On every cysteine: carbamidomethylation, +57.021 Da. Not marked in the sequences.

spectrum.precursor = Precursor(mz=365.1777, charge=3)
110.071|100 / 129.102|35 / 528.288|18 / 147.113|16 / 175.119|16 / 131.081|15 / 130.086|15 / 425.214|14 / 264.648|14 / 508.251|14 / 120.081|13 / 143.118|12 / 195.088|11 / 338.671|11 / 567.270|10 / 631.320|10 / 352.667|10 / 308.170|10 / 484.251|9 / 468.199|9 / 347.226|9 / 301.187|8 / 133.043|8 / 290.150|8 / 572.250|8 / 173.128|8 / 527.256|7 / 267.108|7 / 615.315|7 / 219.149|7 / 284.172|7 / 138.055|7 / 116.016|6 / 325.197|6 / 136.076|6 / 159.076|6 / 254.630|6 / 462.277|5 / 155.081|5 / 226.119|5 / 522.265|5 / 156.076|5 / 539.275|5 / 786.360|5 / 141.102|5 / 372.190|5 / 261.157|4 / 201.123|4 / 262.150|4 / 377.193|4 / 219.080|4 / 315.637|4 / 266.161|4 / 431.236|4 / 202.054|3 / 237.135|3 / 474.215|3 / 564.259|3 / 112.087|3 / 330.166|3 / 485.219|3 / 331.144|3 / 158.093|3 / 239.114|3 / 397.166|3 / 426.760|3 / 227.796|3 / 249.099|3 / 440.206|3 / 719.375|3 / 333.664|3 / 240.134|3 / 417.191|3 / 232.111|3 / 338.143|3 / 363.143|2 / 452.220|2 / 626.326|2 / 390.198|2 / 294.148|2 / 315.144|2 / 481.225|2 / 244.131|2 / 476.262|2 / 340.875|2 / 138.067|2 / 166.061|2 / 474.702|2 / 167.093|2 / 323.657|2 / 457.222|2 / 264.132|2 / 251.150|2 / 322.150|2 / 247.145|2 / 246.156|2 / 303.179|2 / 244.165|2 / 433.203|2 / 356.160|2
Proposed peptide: HGICVHENK
P(correct): 99%
Next best: none
Formula: C45H72N16O14S; Intensity explained: 43%; Bonds covered: 7 of 8; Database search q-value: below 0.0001; Protein's organism: Mus musculus; Precursor neutral mass: 1092.511 Da; Order taken from the database: H1-G2
Assignments:
  110.071 imm(H)
  129.102 y1-H2O
  130.086 y1-NH3
  131.081 y2++
  133.043 imm(C(cam))
  147.113 y1
  167.093 a2
  195.088 b2
  244.131 y2-NH3
  261.157 y2
  264.132 y4++
  308.170 b3
  331.144 internal-GIC
  352.667 b6++
  372.190 y3-H2O
  390.198 y3
  397.166 internal-CVH
  417.191 b7++
  440.206 a4
  468.199 b4
  474.215 b8++
  527.256 y4
  539.275 a5
  567.270 b5
  626.326 y5
  786.360 y6

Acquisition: Source organism: Mus musculus. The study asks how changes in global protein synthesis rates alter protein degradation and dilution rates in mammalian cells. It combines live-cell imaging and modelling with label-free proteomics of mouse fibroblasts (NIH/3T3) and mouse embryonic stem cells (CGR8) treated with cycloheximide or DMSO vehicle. The enzyme used for digestion was trypsin. Instrument: Orbitrap Exploris 480 (fragmentation by HCD).